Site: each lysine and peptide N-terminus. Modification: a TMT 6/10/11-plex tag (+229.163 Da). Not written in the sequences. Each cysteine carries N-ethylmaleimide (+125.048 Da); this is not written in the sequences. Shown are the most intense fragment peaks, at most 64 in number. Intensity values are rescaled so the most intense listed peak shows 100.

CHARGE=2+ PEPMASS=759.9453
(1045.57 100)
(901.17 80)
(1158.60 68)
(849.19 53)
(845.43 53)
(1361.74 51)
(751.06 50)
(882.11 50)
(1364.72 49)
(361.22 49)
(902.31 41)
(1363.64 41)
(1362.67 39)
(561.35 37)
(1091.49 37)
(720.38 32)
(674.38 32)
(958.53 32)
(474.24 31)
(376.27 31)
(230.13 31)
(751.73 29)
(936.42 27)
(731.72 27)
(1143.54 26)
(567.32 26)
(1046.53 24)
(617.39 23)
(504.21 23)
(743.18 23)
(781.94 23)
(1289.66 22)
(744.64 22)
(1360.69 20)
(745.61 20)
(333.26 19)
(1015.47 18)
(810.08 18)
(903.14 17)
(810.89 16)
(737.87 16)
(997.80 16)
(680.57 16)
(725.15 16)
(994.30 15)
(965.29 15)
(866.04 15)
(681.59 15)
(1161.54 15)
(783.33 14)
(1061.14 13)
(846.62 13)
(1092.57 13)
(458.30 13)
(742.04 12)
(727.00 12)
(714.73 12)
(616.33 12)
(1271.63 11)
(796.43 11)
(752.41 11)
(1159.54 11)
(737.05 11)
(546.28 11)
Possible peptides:
1) MISLCLQK | 99%
Error: +3.0 ppm
Cleavages seen: 7 of 7
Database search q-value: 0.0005
Precursor neutral mass: 1517.876 Da
Peak labels:
376.27  y1
504.21  y2
617.39  y3
845.43  y4
958.53  y5
1045.57  y6
1158.60  y7
361.22  b1
474.24  b2
561.35  b3
674.38  b4
1015.47  b6
1143.54  b7
333.26  a1
751.06  precursor-18(2+)
846.62  y4 M+1
1046.53  y6 M+1
1159.54  y7 M+1

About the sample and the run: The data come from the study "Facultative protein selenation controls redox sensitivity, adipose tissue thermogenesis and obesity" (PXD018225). The origin of the sample is Mus musculus. The sample was digested using trypsin. Fragmentation was carried out by CID, with LTQ Orbitrap Velos as the instrument. Fragment masses are of low resolution, good to about 0.5 m/z.